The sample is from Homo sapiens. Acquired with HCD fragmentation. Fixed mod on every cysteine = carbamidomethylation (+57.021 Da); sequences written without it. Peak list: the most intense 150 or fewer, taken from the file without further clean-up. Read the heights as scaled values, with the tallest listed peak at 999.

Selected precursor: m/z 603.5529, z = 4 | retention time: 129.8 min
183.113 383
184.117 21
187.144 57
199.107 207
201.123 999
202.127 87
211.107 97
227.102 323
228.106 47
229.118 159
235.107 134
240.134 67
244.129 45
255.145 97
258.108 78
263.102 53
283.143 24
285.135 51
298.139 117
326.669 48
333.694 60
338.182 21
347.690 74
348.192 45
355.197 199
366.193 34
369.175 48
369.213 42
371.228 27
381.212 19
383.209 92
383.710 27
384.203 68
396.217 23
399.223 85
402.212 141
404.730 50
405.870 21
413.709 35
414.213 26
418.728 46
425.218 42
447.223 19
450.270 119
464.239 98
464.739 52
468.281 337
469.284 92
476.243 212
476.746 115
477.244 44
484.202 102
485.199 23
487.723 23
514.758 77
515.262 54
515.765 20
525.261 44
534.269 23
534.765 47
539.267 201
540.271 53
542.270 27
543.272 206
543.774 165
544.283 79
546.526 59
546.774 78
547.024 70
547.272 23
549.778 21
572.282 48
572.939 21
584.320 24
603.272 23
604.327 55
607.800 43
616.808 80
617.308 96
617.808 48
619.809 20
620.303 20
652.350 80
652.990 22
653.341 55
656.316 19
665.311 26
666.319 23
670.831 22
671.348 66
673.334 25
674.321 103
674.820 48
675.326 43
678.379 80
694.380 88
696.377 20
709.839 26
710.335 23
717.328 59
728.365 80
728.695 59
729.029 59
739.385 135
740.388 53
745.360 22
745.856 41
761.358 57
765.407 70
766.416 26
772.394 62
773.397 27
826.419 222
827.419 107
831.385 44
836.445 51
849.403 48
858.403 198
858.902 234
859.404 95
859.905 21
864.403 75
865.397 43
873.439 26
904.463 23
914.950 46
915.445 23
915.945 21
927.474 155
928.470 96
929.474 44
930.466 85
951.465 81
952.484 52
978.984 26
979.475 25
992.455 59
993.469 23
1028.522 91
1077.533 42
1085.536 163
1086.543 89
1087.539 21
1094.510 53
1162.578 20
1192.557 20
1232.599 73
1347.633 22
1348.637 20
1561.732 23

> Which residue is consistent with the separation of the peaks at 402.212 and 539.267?
Gap 137.055: histidine (H), residue mass 137.059.

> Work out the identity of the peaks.
255.15 -> y2 +VH | 402.21 -> y3 +F | 539.27 -> y4 +H | 652.35 -> y5 +L | 739.39 -> y6 +S | 826.42 -> y7 +S | 413.71 -> y7²⁺ | 927.47 -> y8 +T | 464.24 -> y8²⁺ | 1028.52 -> y9 +T | 514.76 -> y9²⁺ | 1085.54 -> y10 +G | 543.27 -> y10²⁺ | 1232.60 -> y11 +F | 616.81 -> y11²⁺ | 1347.63 -> y12 +D | 674.32 -> y12²⁺ | 709.84 -> y13²⁺ +A | 745.36 -> y14²⁺ +A | 858.40 -> y16²⁺ +PE | 914.95 -> y17²⁺ +L | 978.98 -> y18²⁺ +K | 652.99 -> y18³⁺ | 728.37 -> y20³⁺ +PE | 546.53 -> y20⁴⁺ | 229.12 -> b2 +EV | 384.20 -> y3-H2O | 534.27 -> y10-H2O²⁺ | 607.80 -> y11-H2O²⁺ | 665.31 -> y12-H2O²⁺ | 849.40 -> y16-H2O²⁺ | 211.11 -> b2-H2O | 678.38 -> b6-H2O | 904.46 -> b8-H2O | 1162.58 -> b11-NH3 | 201.12 -> a2 | 199.11 -> int PE-CO | 227.10 -> int PE | 235.11 -> int DF-CO | 258.11 -> int AAD | 263.10 -> int DF | 285.14 -> int HF | 298.14 -> int PEA | 338.18 -> int SLH | 355.20 -> int PEK | 369.18 -> int PEAA | 371.23 -> int EKL | 468.28 -> int PEKL | 484.20 -> int PEAAD | 694.38 -> int PEKLPE | 202.13 -> a2 M+1 | 228.11 -> int PE M+1 | 414.21 -> y7²⁺ M+1 | 464.74 -> y8²⁺ M+1 | 469.28 -> int PEKL M+1 | 515.26 -> y9²⁺ M+1 | 515.77 -> y9²⁺ M+2 | 540.27 -> y4 M+1 | 543.77 -> y10²⁺ M+1 | 546.77 -> y20⁴⁺ M+1 | 547.02 -> y20⁴⁺ M+2 | 547.27 -> y20⁴⁺ M+3 | 617.31 -> y11²⁺ M+1 | 617.81 -> y11²⁺ M+2 | 674.82 -> y12²⁺ M+1 | 675.33 -> y12²⁺ M+2 | 710.34 -> y13²⁺ M+1 | 728.70 -> y20³⁺ M+1 | 729.03 -> y20³⁺ M+2 | 740.39 -> y6 M+1 | 827.42 -> y7 M+1 | 858.90 -> y16²⁺ M+1 | 859.40 -> y16²⁺ M+2 | 859.91 -> y16²⁺ M+3 | 915.45 -> y17²⁺ M+1 | 915.95 -> y17²⁺ M+2 | 928.47 -> y8 M+1 | 929.47 -> y8 M+2 | 1086.54 -> y10 M+1 | 1087.54 -> y10 M+2 | 1348.64 -> y12 M+1

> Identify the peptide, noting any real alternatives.
EVPEKLPEAADFGTTSSLHFVH [0.99]